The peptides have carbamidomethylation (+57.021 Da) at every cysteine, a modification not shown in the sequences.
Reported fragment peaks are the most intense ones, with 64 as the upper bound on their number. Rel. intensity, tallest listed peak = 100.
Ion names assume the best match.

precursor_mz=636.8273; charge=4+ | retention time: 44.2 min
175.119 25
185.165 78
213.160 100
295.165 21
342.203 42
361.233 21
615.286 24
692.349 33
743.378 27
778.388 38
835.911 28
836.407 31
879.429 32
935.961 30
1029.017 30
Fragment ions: 175.119 y1 | 692.349 y11 2+ | 778.388 y13 2+ | 835.911 y14 2+ | 879.429 y15 2+ | 935.961 y16 2+ | 836.407 b16 2+ | 743.378 y6-NH3
Ranked matches:
1) AAFAKGQISDATYEAFLRQETAR (highly likely)
Matched intensity: 44%
Bonds covered: 7 of 22
From protein: 5-methyltetrahydropteroyltriglutamate--homocysteine methyltransferase (metE, Q9AAW1)
Organism: Caulobacter vibrioides

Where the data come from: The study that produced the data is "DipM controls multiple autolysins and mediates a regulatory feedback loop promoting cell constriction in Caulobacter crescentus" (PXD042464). The sample is from Caulobacter vibrioides. Sample details: strain: NA1000 derivative; material: cells; extract: anti-FLAG co-immunoprecipitation after formaldehyde crosslinking. Proteolysis was carried out with trypsin. Fragment spectra were generated by HCD and measured on Q Exactive Plus.